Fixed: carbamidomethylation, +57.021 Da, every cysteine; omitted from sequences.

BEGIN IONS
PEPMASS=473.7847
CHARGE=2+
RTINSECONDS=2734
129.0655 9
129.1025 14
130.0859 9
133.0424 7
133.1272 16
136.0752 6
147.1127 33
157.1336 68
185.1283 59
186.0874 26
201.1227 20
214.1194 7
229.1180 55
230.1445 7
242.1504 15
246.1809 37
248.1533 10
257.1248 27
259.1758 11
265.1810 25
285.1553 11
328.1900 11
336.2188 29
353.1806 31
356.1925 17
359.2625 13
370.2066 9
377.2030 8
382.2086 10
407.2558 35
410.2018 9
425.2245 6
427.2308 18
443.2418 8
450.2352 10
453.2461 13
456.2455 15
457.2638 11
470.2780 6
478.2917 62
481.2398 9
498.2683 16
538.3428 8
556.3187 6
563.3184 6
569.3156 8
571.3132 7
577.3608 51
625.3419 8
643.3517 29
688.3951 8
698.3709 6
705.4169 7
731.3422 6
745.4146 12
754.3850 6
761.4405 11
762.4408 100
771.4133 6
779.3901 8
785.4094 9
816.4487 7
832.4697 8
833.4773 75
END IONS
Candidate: IAGQVAAANK[+4.0251], 0.99
Calculated monoisotopic mass: 945.5545 Da | Precursor mass error: +0.3 ppm | Matched intensity: 59% | Bond coverage: 8 of 9 | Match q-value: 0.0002 | Protein: Small ribosomal subunit protein eS19 (RPS19, P39019) | Neutral mass: 945.555 Da
Annotated peaks: internal AG at 129.0655, y1-H2O at 133.1272, a2 at 157.1336, b2 at 185.1283, internal GQ at 186.0874, internal AAA at 214.1194, b3 at 242.1504, y2-NH3 at 248.1533, internal AGQ at 257.1248, y2 at 265.1810, internal GQV at 285.1553, y3 at 336.2188, b4-NH3 at 353.1806, internal AGQV at 356.1925, b4 at 370.2066, y4 at 407.2558, y5 at 478.2917, y6 at 577.3608, y7-NH3 at 688.3951, y7 at 705.4169, y8-NH3 at 745.4146, y8 at 762.4408, y9-NH3 at 816.4487, y9 at 833.4773

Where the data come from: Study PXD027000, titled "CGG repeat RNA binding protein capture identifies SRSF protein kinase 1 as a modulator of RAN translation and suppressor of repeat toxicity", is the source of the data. The sample originates from Homo sapiens. Recorded for this sample: strain: HEK293T; material: cells; extract: FLAG pull-down of PP7-tagged RNA. Proteolytic enzyme: trypsin. The instrument was Orbitrap Fusion, and the fragmentation method was HCD.